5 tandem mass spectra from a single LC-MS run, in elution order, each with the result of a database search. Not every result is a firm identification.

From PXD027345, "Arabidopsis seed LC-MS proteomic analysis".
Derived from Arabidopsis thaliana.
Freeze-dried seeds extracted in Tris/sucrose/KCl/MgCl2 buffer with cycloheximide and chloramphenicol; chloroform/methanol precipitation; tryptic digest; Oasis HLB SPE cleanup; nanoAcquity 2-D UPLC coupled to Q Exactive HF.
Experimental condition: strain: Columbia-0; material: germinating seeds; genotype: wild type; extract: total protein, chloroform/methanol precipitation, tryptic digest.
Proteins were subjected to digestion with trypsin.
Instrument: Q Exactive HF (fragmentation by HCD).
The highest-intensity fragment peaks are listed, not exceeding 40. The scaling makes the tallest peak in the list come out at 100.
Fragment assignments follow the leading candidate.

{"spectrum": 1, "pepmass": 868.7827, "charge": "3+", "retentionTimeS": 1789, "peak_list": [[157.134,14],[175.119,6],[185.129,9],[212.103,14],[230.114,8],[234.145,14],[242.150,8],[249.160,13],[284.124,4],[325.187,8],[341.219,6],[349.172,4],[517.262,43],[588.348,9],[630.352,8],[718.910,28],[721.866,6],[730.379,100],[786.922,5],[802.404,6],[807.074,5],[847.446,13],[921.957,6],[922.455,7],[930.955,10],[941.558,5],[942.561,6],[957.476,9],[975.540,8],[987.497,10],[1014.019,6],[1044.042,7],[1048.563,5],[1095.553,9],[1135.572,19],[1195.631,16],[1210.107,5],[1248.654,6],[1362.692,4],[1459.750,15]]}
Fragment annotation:
m/z 517.26: y5
m/z 157.13: a2
m/z 234.15: y2
m/z 987.50: b17(2+)
m/z 930.96: b16(2+)
m/z 185.13: b2
m/z 957.48: y17(2+)
m/z 1095.55: y19(2+)
m/z 630.35: y6
m/z 922.46: y16(2+)+i
m/z 1044.04: b18(2+)
m/z 341.22: NLL internal
m/z 721.87: b12-18(2+)
m/z 921.96: y16(2+)
m/z 1014.02: y18(2+)
m/z 807.07: y21(3+)
m/z 1210.11: y21(2+)
m/z 284.12: PAD internal
m/z 349.17: y3
Peptide call: AITQYIAHRYENQGTNLLPADSK via the M+1 peak
Est. probability: 90%
Elemental formula: C114H179N33O37 | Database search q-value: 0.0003

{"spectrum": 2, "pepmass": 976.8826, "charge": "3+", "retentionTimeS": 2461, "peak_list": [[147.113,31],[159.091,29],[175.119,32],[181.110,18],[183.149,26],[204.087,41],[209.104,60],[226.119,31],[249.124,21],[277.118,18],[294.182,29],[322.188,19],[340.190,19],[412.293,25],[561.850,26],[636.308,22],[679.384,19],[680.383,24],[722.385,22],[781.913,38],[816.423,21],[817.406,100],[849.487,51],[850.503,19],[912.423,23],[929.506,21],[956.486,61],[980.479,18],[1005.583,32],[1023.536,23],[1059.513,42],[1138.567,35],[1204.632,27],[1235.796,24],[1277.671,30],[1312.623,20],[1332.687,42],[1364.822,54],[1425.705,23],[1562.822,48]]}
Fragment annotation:
m/z 1364.82: b13
m/z 849.49: y9
m/z 1562.82: y17
m/z 781.91: y17(2+)
m/z 1005.58: y11
m/z 147.11: y1
m/z 1277.67: y14
m/z 561.85: b11(2+)
m/z 412.29: b4
m/z 680.38: y7+i
m/z 1235.80: b12
m/z 679.38: y7
m/z 340.19: y7(2+)
Peptide call: KGLIKPGESVLIEPTSGNTGVGLAFTAAAK via the M+2 peak
Est. probability: 90%
Elemental formula: C131H220N34O41 | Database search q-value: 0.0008

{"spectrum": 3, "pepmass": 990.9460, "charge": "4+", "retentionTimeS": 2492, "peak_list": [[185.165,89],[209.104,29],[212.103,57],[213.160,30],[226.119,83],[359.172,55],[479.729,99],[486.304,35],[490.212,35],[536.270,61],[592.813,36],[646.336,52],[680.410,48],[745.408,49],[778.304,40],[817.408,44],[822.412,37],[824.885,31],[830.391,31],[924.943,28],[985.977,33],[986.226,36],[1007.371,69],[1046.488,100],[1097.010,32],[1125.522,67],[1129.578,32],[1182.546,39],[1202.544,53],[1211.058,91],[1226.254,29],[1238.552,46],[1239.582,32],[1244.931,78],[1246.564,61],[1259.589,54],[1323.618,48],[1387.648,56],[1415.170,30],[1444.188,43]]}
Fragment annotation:
m/z 1046.49: y18(2+)
m/z 1211.06: y22(2+)
m/z 185.17: a2
m/z 1125.52: y20(2+)
m/z 1246.56: y23(2+)
m/z 1202.54: y22-17(2+)
m/z 1182.55: y21(2+)
m/z 822.41: y6
m/z 1097.01: y19(2+)
m/z 824.89: y13(2+)
m/z 213.16: b2
m/z 924.94: y15(2+)
Peptide call: VIPN[+0.9840]FMC[+57.0215]QGGDFTAGNGTGGESIYGSKFEDENFERK via the M+1 peak
Est. probability: 55%
Could also be: VIPNFMC[+57.0215]QGGDFTAGNGTGGESIYGSKFEDENFERK via the M+2 peak [25%]; VIPNFMC[+57.0215]Q[+0.9840]GGDFTAGNGTGGESIYGSKFEDENFERK via the M+1 peak [10%]

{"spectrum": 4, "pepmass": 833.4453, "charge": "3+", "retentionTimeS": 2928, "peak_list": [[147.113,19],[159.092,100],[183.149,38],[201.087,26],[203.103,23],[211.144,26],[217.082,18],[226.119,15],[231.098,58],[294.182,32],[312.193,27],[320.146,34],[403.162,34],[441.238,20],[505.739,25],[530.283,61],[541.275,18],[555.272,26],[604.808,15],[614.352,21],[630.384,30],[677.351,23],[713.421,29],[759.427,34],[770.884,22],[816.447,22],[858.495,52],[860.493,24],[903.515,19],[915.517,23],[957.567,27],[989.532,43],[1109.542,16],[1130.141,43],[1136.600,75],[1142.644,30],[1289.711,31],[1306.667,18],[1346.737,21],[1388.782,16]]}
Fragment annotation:
m/z 159.09: imm W
m/z 858.50: y8
m/z 403.16: b3
m/z 759.43: y7
m/z 1289.71: y12
m/z 630.38: y6
m/z 1142.64: y11
m/z 957.57: y9
m/z 147.11: y1
m/z 217.08: b2
m/z 1388.78: y13
Peptide call: TDWLDGK[+58.0055]HVVFGQVVEGLDVVK
Est. probability: 35%
Could also be: something else [65%]

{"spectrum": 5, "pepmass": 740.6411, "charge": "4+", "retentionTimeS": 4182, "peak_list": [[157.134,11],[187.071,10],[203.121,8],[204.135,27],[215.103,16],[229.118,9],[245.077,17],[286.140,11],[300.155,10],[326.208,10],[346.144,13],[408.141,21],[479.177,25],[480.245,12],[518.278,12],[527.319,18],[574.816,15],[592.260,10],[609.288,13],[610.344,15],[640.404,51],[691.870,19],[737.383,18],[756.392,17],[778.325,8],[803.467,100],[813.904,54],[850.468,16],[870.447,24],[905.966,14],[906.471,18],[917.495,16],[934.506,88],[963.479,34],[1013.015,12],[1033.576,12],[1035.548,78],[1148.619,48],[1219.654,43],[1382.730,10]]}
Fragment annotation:
m/z 803.47: b7
m/z 934.51: b8
m/z 1035.55: y9
m/z 813.90: y14(2+)
m/z 640.40: b6
m/z 963.48: y17(2+)
m/z 204.14: y2
m/z 479.18: DEYA internal
m/z 408.14: DEY internal
m/z 691.87: y12(2+)
m/z 737.38: y6
m/z 527.32: b5
m/z 245.08: DE internal
m/z 756.39: y13(2+)
m/z 850.47: y7
m/z 215.10: VD internal
m/z 610.34: y11(2+)
m/z 574.82: y10(2+)
m/z 346.14: MVD internal
m/z 609.29: y5
m/z 1013.02: y18(2+)
m/z 1033.58: b9
m/z 480.25: y4
m/z 518.28: y9(2+)
m/z 286.14: VDA internal
m/z 592.26: y5-17
m/z 300.16: GIE internal
m/z 187.07: DA internal
m/z 1382.73: y12
m/z 229.12: EV internal
Peptide call: KGIEVLYMVDAIDEYAIGQLKEFEGK via the M+1 peak
Est. probability: 99%
Elemental formula: C135H212N30O42S | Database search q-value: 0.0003